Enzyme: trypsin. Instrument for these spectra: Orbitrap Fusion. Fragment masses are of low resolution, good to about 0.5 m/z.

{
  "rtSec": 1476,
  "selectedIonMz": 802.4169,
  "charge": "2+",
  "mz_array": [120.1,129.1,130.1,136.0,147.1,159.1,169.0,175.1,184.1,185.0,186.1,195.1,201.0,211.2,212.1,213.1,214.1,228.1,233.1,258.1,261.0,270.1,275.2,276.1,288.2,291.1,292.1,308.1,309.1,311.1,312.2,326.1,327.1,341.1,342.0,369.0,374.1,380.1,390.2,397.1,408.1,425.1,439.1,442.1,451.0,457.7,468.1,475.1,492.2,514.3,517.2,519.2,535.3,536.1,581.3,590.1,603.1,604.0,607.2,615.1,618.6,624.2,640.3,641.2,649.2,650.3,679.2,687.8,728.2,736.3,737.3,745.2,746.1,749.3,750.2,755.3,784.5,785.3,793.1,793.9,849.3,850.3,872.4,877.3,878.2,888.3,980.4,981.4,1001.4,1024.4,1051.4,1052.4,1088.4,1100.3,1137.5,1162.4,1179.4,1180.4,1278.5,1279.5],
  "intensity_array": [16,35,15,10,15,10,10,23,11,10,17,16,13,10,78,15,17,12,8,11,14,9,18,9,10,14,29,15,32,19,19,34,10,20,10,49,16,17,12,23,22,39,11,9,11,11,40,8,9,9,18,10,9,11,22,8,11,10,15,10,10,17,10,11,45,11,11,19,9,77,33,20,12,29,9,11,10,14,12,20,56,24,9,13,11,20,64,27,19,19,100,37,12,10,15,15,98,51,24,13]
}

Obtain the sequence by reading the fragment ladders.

Precursor m/z 802.4169, charge 2+, neutral mass 1602.819 Da.

Take water plus a proton (19.018) as the start and read the y series from the C-terminus:
y1 175.1: +156.1 = R
y2 288.2: +113.1 = L/I
y3 451.0: +162.8 = Y
y5 649.2: +198.2 = a gap consistent with P + T, or V + V
y6 736.3: +87.1 = S
y7 849.3: +113.0 = L/I
y8 980.4: +131.1 = M
y9 1051.4: +71.0 = A
y10 1179.4: +128.0 = K/Q
y11 1278.5: +99.1 = V
MH+ - last y ion: 325.3 = residues left unassigned

b series, N-terminal residue first, counted from a proton (1.007):
b2 212.1: +211.1 = a gap consistent with N + P
b3 326.1: +114.0 = N
b4 425.1: +99.0 = V
b6 624.2: +199.1 = a gap consistent with A + K/Q
b7 755.3: +131.1 = M

From these steps alone: [211.1 Da]NV(K/Q)AMLS[198.2 Da]YLR. Leu and Ile weigh the same, so both are written L.

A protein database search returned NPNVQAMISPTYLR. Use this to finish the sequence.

NP accounts for the 211.1 gap (calc. 211.096).
PT accounts for the 198.2 gap (calc. 198.100).
Its calculated mass is 1602.819 Da, and the precursor gives 1602.819.

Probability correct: 99%
Fragment ions:
136.0: immonium Y
175.1: y1
184.1: a2
212.1: b2
270.1: y2-18
288.2: y2
308.1: b3-18
309.1: b3-17
326.1: b3
397.1: a4
408.1: b4-17
425.1: b4
451.0: y3
536.1: b5-17
607.2: b6-17
624.2: b6
649.2: y5
650.3: y5 isotope
736.3: y6
737.3: y6 isotope
755.3: b7
849.3: y7
980.4: y8
981.4: y8 isotope
1051.4: y9
1162.4: y10-17
1179.4: y10
1180.4: y10 isotope
1278.5: y11
1279.5: y11 isotope